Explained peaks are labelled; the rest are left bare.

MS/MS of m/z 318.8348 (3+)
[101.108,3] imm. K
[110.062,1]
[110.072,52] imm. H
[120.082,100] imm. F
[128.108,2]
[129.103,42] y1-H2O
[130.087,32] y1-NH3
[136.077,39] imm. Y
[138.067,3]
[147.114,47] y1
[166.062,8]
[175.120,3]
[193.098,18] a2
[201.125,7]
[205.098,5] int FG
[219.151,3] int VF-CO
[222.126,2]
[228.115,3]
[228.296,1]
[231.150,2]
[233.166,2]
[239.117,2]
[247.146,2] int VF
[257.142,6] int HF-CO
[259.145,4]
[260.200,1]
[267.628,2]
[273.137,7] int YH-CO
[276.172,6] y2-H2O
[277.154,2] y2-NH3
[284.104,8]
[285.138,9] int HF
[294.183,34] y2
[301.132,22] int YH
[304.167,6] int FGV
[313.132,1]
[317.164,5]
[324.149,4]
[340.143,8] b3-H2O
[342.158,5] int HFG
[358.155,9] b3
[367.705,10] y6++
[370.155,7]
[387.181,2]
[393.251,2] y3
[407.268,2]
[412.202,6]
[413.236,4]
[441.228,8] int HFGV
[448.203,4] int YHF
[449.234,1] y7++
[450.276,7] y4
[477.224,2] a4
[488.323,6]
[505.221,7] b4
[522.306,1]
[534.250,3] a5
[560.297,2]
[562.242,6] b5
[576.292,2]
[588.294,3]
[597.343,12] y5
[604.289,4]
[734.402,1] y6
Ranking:
* GYHFGVFK, 0.99
Modifications: none
Elemental formula: C48H63N11O10
Calculated monoisotopic mass: 953.4759 Da
Error: +6.9 ppm
Intensity explained: 84%
Source protein: Voltage-dependent anion-selective channel protein 3 (101739703, A0A8R2APP9)
Protein positions: 104-111
Taxon: Bombyx mori
Measured neutral mass: 953.483 Da
Residues whose order the peaks leave open: none

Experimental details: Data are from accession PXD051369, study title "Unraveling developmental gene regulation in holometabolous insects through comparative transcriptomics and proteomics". The analysed material came from Bombyx mori. Experimental condition: material: whole animal; time: egg, freshly laid (white); stage: egg. Proteins were proteolysed with trypsin. How were the spectra acquired? On Orbitrap Exploris 480, using HCD.